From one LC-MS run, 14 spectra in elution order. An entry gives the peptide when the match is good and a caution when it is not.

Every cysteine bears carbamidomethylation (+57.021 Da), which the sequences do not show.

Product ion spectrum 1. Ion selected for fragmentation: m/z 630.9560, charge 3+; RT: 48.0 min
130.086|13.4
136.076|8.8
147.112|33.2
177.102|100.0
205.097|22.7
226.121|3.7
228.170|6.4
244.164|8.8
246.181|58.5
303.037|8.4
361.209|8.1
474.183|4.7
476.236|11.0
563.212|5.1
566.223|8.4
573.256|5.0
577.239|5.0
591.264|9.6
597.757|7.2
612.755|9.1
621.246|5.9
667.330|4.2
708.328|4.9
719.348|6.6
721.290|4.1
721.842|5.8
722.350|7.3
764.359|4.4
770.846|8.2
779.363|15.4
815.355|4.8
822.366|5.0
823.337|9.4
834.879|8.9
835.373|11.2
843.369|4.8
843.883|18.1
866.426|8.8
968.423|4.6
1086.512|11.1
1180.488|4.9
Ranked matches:
1. GFEDNNKGYFKDN[Deamidated]DVK: confident
Elemental formula: C83H119N21O30 | Theoretical neutral mass: 1889.8432 Da | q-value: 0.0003 | Protein match: Oligopeptide ABC transporter (Binding lipoprotein) (BATR1942_03350, A0ABM5LUU7) | Precursor neutral mass: 1889.846 Da
Identified fragments: 147.112 -> y1 +K, 246.181 -> y2 +V, 361.209 -> y3 +D, 476.236 -> y4 +N[Deamidated], 591.264 -> y5 +D, 719.348 -> y6 +K, 866.426 -> y7 +F, 1086.512 -> y9 +GY, 721.842 -> y12²⁺ +NNK, 779.363 -> y13²⁺ +D, 843.883 -> y14²⁺ +E, 205.097 -> b2 +GF, 563.212 -> b5 +EDN, 823.337 -> b14²⁺, 130.086 -> y1-NH3, 228.170 -> y2-H2O, 573.256 -> y5-H2O, 770.846 -> y13-NH3²⁺, 834.879 -> y14-H2O²⁺, 835.373 -> y14-NH3²⁺, 177.102 -> a2, 474.183 -> int. KDN[Deamidated]D, 136.076 -> imm. Y, 722.350 -> y12²⁺ iso1

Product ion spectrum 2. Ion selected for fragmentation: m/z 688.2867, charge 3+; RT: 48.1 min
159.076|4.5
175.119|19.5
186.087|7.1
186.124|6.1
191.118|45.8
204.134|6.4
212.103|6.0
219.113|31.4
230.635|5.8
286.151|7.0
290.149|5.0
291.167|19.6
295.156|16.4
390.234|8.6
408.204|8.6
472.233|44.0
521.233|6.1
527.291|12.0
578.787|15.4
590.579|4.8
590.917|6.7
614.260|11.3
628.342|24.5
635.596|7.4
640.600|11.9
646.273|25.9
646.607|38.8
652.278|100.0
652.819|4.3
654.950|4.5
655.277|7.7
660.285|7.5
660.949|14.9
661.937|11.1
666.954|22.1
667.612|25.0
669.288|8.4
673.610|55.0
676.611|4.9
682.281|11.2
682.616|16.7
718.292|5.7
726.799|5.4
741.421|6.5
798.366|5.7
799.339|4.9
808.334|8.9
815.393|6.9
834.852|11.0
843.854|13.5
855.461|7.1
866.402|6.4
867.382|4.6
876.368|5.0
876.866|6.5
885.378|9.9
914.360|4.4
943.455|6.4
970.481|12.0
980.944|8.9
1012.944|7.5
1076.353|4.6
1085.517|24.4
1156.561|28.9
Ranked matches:
1. GTAM[Oxidation]AYDQIDGAPEERER plus a calcium ion in place of two protons (+37.947 Da), site not determined: probable
Protein match: Elongation factor Tu (tuf, A0ABN3ZL50) | Precursor neutral mass: 2061.838 Da
Identified fragments: 175.119 -> y1 +R, 230.635 -> y3²⁺ +RE, 295.156 -> y4²⁺ +E, 815.393 -> y6 +PE, 408.204 -> y6²⁺, 943.455 -> y8 +GA, 472.233 -> y8²⁺, 669.288 -> y11²⁺ +QID[Cation:Ca], 726.799 -> y12²⁺ +D, 808.334 -> y13²⁺ +Y, 843.854 -> y14²⁺ +A, 635.596 -> y16³⁺ +AM[Oxidation], 159.076 -> b2 +GT, 286.151 -> y2-H2O, 798.366 -> y6-NH3, 660.285 -> y11-H2O²⁺, 718.292 -> y12-NH3²⁺, 799.339 -> y13-H2O²⁺, 834.852 -> y14-H2O²⁺, 212.103 -> b3-H2O, 666.954 -> p-CH4SO³⁺, 682.281 -> p-H2O³⁺, 682.616 -> p-NH3³⁺

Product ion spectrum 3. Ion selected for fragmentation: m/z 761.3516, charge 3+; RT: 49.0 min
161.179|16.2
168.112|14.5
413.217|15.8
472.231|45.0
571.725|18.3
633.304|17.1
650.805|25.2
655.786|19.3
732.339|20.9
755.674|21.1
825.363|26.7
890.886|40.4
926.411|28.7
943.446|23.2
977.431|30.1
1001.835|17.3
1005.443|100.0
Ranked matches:
1. SGKGTAMAYDQ[Deamidated]IDGAPEERER: probable
Elemental formula: C93H148N28O37S | Theoretical neutral mass: 2281.0281 Da | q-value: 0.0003 | Protein match: Elongation factor Tu (tuf, A0ABN3ZL50) | Precursor neutral mass: 2281.033 Da
Identified fragments: 943.446 -> y8, 472.231 -> y8²⁺, 650.805 -> y11²⁺ +Q[Deamidated]ID, 825.363 -> y14²⁺ +AYD, 890.886 -> y15²⁺ +M, 926.411 -> y16²⁺ +A, 1005.443 -> y18²⁺ +GT, 732.339 -> y20³⁺ +GK, 633.304 -> b7, 413.217 -> b5-H2O, 755.674 -> p-NH3³⁺

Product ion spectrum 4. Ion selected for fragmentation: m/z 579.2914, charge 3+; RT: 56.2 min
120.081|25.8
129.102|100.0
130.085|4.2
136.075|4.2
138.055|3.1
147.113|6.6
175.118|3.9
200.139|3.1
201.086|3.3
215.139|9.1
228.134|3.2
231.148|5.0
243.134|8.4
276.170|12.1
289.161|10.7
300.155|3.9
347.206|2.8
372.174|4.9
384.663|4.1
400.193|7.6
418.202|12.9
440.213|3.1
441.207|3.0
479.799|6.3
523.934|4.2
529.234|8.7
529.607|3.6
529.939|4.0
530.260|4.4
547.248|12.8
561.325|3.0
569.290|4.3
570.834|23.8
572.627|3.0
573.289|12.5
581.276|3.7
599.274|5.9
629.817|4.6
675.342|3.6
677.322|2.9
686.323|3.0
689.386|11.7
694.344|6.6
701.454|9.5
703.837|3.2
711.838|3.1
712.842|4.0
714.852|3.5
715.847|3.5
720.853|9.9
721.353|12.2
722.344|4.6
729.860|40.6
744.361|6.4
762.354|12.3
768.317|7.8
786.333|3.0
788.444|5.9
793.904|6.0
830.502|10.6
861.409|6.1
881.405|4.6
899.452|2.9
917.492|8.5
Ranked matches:
1. FKAEVYVLSKEEGGR with an aluminium ion in place of three protons (+23.958 Da); the site is not settled: probable
Protein match: Elongation factor Tu (tuf, A0ABN3ZL50) | Precursor neutral mass: 1734.852 Da
Identified fragments: 175.118 -> y1 +R, 289.161 -> y3 +GG, 418.202 -> y4 +E, 547.248 -> y5 +E, 675.342 -> y6 +K, 569.290 -> y10²⁺, 276.170 -> b2 +FK, 347.206 -> b3 +A, 599.274 -> b5 +E[Cation:Al]V, 861.409 -> b7 +YV, 400.193 -> y4-H2O, 529.234 -> y5-H2O, 744.361 -> y7-H2O, 686.323 -> y12-H2O²⁺, 722.344 -> y13-NH3²⁺, 715.847 -> b12-NH3²⁺, 573.289 -> p-H2O³⁺, 120.081 -> imm. F, 136.075 -> imm. Y

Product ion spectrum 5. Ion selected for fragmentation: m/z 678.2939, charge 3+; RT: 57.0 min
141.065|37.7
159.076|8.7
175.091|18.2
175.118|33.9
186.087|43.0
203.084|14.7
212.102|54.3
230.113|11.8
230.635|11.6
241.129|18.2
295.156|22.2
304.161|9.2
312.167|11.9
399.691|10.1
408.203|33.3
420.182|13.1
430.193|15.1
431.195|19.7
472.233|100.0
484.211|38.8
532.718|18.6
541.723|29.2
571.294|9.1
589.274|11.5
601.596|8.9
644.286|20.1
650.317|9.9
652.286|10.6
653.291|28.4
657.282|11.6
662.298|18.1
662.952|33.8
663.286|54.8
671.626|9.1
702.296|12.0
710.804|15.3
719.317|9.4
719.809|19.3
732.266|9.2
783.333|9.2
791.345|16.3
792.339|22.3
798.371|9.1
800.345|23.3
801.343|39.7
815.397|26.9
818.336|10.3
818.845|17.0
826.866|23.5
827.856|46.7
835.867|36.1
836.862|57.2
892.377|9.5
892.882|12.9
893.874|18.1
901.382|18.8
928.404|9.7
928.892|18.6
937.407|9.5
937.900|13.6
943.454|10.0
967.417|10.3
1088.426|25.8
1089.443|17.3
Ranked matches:
1. GTAMAYDQIDGAPEERER and an aluminium ion in place of three protons (+23.958 Da), position not fixed by the fragments: probable
Protein match: Elongation factor Tu (tuf, A0ABN3ZL50) | Precursor neutral mass: 2031.860 Da
Identified fragments: 175.118 -> y1 +R, 304.161 -> y2 +E, 230.635 -> y3²⁺ +R, 295.156 -> y4²⁺ +E, 420.182 -> y6²⁺ +PE[Cation:Al], 967.417 -> y8 +GA, 484.211 -> y8²⁺, 541.723 -> y9²⁺ +D, 662.298 -> y11²⁺ +QI, 719.809 -> y12²⁺ +D, 801.343 -> y13²⁺ +Y, 836.862 -> y14²⁺ +A, 937.900 -> y16²⁺ +AM, 159.076 -> b2 +GT, 230.113 -> b3 +A, 571.294 -> y4-H2O, 892.377 -> y7-H2O, 532.718 -> y9-H2O²⁺, 653.291 -> y11-H2O²⁺, 710.804 -> y12-H2O²⁺, 792.339 -> y13-H2O²⁺, 827.856 -> y14-H2O²⁺, 893.874 -> y15-NH3²⁺, 928.892 -> y16-H2O²⁺, 141.065 -> b2-H2O, 212.102 -> b3-H2O, 175.091 -> int. AM-CO, 203.084 -> int. AM

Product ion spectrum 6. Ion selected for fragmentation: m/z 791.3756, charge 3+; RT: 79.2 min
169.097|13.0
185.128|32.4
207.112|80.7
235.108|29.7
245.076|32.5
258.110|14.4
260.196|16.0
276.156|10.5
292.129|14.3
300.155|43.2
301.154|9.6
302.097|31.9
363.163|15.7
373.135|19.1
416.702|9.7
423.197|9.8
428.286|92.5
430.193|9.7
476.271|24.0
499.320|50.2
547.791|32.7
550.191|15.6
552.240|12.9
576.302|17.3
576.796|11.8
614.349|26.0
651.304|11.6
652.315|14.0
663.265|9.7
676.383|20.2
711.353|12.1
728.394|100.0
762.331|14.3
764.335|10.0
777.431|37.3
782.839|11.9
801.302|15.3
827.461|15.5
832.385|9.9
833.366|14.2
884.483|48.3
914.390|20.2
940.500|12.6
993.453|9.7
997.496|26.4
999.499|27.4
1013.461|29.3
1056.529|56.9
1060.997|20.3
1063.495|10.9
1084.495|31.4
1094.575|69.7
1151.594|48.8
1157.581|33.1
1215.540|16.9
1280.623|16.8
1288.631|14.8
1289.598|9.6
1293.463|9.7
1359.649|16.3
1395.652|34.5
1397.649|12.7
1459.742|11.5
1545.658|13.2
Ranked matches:
1. AYQEN[Deamidated]GHIVAMTGDGVNDAPAIK: probable
Elemental formula: C101H158N28O36S | Theoretical neutral mass: 2371.1114 Da | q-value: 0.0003 | Protein match: P-type calcium transport ATPase (BATR1942_05620, A0ABN3ZBE9) | Precursor neutral mass: 2371.105 Da
Identified fragments: 260.196 -> y2 +IK, 428.286 -> y4 +PA, 499.320 -> y5 +A, 614.349 -> y6 +D, 728.394 -> y7 +N, 827.461 -> y8 +V, 884.483 -> y9 +G, 999.499 -> y10 +D, 1056.529 -> y11 +G, 1157.581 -> y12 +T, 1288.631 -> y13 +M, 1359.649 -> y14 +A, 235.108 -> b2 +AY, 363.163 -> b3 +Q, 801.302 -> b7, 914.390 -> b8 +I, 1013.461 -> b9 +V, 1084.495 -> b10 +A, 1215.540 -> b11 +M, 1545.658 -> b15, 711.353 -> y7-NH3, 1060.997 -> y21-NH3²⁺, 764.335 -> b15-H2O²⁺, 207.112 -> a2, 169.097 -> int. AP, 185.128 -> int. AI, 245.076 -> int. EN[Deamidated], 258.110 -> int. QE, 292.129 -> int. YQ, 302.097 -> int. EN[Deamidated]G, 373.135 -> int. QEN[Deamidated], 423.197 -> int. N[Deamidated]GHI

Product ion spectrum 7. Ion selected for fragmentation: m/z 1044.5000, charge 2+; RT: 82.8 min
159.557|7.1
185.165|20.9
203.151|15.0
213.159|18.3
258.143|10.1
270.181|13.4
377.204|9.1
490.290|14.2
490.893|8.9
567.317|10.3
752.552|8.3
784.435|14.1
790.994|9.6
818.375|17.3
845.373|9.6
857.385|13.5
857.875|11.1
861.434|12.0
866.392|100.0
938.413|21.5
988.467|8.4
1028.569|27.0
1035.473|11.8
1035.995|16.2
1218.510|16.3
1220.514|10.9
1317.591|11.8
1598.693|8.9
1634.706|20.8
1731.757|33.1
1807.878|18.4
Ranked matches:
1. LVGSPPGYVGYDEGGQLTEK and a sodium ion in place of a proton (+21.982 Da), position not fixed by the fragments: possible
Precursor neutral mass: 2086.985 Da
Identified fragments: 377.204 -> y3 +TEK, 490.290 -> y4 +L, 861.434 -> y8, 1218.510 -> y11 +GYD[Cation:Na], 1317.591 -> y12 +V, 1634.706 -> y15 +PGY, 1731.757 -> y16 +P, 866.392 -> y16²⁺, 938.413 -> y18²⁺ +GS, 213.159 -> b2 +LV, 270.181 -> b3 +G, 1598.693 -> b16, 258.143 -> y2-H2O, 857.385 -> y16-H2O²⁺, 857.875 -> y16-NH3²⁺, 185.165 -> a2, 1035.473 -> p-H2O²⁺, 1035.995 -> p-NH3²⁺

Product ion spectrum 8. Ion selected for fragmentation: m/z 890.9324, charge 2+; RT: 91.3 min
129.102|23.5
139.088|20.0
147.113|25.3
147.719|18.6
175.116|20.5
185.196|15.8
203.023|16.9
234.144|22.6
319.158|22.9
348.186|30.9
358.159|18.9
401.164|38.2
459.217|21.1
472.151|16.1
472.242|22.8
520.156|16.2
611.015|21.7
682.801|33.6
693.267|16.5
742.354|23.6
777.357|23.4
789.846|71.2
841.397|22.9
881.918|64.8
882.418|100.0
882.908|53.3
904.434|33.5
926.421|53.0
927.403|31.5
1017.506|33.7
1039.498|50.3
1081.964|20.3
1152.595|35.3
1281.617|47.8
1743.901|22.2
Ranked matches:
1. VGDEVEIIGLQEENSK, carrying a sodium ion in place of a proton (+21.982 Da) at an undetermined site: probable
Protein match: Elongation factor Tu (tuf, A0ABN3ZL50) | Precursor neutral mass: 1779.850 Da
Identified fragments: 147.113 -> y1 +K, 234.144 -> y2 +S, 348.186 -> y3 +N, 926.421 -> y8, 1039.498 -> y9 +I, 1152.595 -> y10 +I, 1281.617 -> y11 +E, 841.397 -> y15²⁺, 401.164 -> b4, 742.354 -> b7 +VEI, 459.217 -> y4-H2O, 139.088 -> b2-H2O, 129.102 -> a2, 881.918 -> p-H2O²⁺, 882.418 -> p-NH3²⁺, 358.159 -> int. EVE

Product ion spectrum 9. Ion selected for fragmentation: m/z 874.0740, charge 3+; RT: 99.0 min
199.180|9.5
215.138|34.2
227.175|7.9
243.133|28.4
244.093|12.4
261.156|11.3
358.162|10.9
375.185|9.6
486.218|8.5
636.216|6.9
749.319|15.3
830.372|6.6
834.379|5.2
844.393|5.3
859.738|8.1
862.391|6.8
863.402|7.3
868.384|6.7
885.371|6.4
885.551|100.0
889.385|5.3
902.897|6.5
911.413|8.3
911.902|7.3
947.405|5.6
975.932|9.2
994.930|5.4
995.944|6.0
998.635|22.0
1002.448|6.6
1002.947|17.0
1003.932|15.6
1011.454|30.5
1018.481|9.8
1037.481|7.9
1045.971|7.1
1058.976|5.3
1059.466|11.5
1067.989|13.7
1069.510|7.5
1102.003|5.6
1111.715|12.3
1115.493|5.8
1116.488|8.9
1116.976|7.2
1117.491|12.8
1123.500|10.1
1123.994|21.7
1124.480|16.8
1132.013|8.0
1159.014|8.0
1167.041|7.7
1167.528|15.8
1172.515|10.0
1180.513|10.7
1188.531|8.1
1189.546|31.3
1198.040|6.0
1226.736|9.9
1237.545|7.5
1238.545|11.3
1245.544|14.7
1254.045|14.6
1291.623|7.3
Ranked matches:
1. IEDQLAETAQYHGINTFYNLNK, carrying a potassium ion in place of a proton (+37.956 Da) at an undetermined site: possible
Precursor neutral mass: 2619.200 Da
Identified fragments: 261.156 -> y2 +NK, 975.932 -> y16²⁺, 1011.454 -> y17²⁺ +A, 1067.989 -> y18²⁺ +L, 1132.013 -> y19²⁺ +Q, 1189.546 -> y20²⁺ +D, 1254.045 -> y21²⁺ +E, 243.133 -> b2 +IE, 358.162 -> b3 +D, 486.218 -> b4 +Q, 911.902 -> b16²⁺, 1123.994 -> b19²⁺ +FYN, 1180.513 -> b20²⁺ +L, 1237.545 -> b21²⁺ +N, 1002.448 -> y17-H2O²⁺, 1002.947 -> y17-NH3²⁺, 1058.976 -> y18-H2O²⁺, 1059.466 -> y18-NH3²⁺, 1123.500 -> y19-NH3²⁺, 1245.544 -> y21-NH3²⁺, 902.897 -> b16-H2O²⁺, 1115.493 -> b19-NH3²⁺, 215.138 -> a2, 868.384 -> p-NH3³⁺, 244.093 -> int. DQ

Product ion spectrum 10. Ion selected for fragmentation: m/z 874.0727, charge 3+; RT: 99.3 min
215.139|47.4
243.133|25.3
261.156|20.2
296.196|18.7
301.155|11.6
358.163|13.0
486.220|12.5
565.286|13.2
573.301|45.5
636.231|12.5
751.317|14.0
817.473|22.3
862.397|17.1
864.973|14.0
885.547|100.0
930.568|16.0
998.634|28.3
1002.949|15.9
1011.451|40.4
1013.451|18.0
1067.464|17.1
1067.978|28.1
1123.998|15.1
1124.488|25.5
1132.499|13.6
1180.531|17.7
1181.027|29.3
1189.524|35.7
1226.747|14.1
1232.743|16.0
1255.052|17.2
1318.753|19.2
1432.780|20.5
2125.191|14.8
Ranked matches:
1. IEDQLAETAQYHGINTFYNLNK plus a calcium ion in place of two protons (+37.947 Da), site not determined: possible
Precursor neutral mass: 2619.196 Da
Identified fragments: 261.156 -> y2 +NK, 1011.451 -> y17²⁺, 1067.978 -> y18²⁺ +L, 1189.524 -> y20²⁺ +DQ, 243.133 -> b2 +IE, 358.163 -> b3 +D, 486.220 -> b4 +Q, 1123.998 -> b19²⁺, 1180.531 -> b20²⁺ +L, 1002.949 -> y17-NH3²⁺, 1181.027 -> y20-NH3²⁺, 215.139 -> a2

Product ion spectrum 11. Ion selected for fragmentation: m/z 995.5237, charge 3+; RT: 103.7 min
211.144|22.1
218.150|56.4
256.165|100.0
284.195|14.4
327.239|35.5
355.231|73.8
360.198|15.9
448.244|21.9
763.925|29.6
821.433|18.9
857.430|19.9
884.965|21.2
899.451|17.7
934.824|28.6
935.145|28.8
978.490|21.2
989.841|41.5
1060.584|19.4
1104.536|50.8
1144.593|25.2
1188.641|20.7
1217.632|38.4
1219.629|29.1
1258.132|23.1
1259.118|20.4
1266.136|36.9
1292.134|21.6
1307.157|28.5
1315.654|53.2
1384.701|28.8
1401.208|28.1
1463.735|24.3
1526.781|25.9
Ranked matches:
1. ALAVVNEYLGKDYPLVINGEKVETEAK + a sodium ion in place of a proton (+21.982 Da) (site open): possible
Precursor neutral mass: 2983.549 Da
Identified fragments: 218.150 -> y2 +AK, 448.244 -> y4 +TE, 1104.536 -> y10, 1217.632 -> y11 +I, 763.925 -> y14²⁺ +PLV, 1144.593 -> y20²⁺, 1266.136 -> y22²⁺ +NE, 1315.654 -> y23²⁺ +V, 256.165 -> b3 +ALA, 355.231 -> b4 +V, 1307.157 -> y23-NH3²⁺, 327.239 -> a4, 989.841 -> p-NH3³⁺, 211.144 -> int. PL, 284.195 -> int. LAV

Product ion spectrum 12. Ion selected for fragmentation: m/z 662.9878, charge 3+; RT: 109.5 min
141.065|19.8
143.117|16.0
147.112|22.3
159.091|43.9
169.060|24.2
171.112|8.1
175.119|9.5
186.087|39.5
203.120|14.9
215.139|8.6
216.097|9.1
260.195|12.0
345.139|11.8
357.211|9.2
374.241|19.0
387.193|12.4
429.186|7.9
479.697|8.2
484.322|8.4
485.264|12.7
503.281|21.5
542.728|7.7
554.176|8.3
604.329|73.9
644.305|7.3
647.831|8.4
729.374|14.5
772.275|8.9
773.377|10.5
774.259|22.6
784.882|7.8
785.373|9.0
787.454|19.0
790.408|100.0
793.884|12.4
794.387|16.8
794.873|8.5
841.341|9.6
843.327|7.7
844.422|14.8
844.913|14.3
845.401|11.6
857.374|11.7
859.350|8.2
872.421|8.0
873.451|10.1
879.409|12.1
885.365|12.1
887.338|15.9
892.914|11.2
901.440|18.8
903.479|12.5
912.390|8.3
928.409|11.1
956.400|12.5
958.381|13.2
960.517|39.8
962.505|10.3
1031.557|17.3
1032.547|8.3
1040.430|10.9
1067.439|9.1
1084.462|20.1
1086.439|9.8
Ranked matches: unknown
Precursor neutral mass: 1985.942 Da

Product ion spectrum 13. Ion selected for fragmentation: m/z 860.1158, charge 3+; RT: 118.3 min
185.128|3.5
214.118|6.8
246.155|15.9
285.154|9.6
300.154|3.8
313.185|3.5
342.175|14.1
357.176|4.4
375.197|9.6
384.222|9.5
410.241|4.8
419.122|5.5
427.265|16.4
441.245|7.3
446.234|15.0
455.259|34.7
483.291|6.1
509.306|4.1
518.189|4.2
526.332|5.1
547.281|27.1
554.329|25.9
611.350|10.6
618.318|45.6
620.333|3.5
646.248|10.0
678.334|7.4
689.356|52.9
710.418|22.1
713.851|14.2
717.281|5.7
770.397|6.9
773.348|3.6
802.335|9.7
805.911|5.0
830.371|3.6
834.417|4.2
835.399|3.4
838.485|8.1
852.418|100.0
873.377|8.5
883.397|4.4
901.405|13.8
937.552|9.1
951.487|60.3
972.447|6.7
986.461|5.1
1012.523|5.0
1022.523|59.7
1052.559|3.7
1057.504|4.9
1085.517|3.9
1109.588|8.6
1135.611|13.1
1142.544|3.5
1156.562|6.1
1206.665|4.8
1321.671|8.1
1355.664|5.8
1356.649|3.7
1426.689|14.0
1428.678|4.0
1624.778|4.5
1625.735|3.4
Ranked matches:
1. AAAAGIVGVQVDGM[Oxidation]DALAVYAATAEAR picked at isotope +1: probable
Elemental formula: C110H181N31O38S | Theoretical neutral mass: 2576.2905 Da | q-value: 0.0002 | Protein match: Pyruvate dehydrogenase E1 component subunit alpha (BATR1942_05060, A0ABN3Z841) | Precursor neutral mass: 2577.326 Da (M+1 peak)
Identified fragments: 246.155 -> y2 +AR, 375.197 -> y3 +E, 446.234 -> y4 +A, 547.281 -> y5 +T, 618.318 -> y6 +A, 689.356 -> y7 +A, 852.418 -> y8 +Y, 951.487 -> y9 +V, 1022.523 -> y10 +A, 1135.611 -> y11 +L, 1321.671 -> y13 +DA, 214.118 -> b3 +AAA, 285.154 -> b4 +A, 342.175 -> b5 +G, 455.259 -> b6 +I, 554.329 -> b7 +V, 611.350 -> b8 +G, 710.418 -> b9 +V, 838.485 -> b10 +Q, 937.552 -> b11 +V, 1052.559 -> b12 +D, 1109.588 -> b13 +G, 834.417 -> y8-H2O, 835.399 -> y8-NH3, 427.265 -> a6, 526.332 -> a7, 185.128 -> int. AL, 300.154 -> int. DAL, 313.185 -> int. AAGI, 384.222 -> int. VGVQ

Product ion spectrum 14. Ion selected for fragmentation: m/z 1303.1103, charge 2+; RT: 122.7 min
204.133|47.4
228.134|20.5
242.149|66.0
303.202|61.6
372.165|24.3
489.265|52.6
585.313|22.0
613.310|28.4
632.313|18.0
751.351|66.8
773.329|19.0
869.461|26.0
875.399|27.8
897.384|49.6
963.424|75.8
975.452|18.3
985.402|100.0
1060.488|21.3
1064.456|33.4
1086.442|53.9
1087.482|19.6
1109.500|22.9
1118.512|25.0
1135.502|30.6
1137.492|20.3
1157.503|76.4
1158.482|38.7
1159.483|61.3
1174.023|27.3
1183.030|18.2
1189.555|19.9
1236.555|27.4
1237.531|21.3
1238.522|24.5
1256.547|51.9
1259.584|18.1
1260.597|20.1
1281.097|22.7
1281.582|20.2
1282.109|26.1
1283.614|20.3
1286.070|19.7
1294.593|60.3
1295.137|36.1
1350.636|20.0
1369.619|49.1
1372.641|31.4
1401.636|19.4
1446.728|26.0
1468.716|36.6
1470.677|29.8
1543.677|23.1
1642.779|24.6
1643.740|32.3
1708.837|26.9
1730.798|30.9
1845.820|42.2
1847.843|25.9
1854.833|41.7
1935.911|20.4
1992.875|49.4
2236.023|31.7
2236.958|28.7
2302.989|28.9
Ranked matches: not identified
Precursor neutral mass: 2604.206 Da

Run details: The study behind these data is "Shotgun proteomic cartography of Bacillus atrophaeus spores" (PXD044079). Biological source: Bacillus atrophaeus ATCC 9372. Shotgun proteomics was used to catalogue the proteome of Bacillus atrophaeus spores, a biological indicator used to test decontamination procedures. Four spore protein samples were analysed. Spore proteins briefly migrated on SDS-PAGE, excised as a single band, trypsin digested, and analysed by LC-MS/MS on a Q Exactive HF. The sample: strain: ATCC 9372; material: spores; extract: SDS-PAGE single band, trypsin digest. Digest: trypsin. For these measurements the instrument was Q Exactive HF.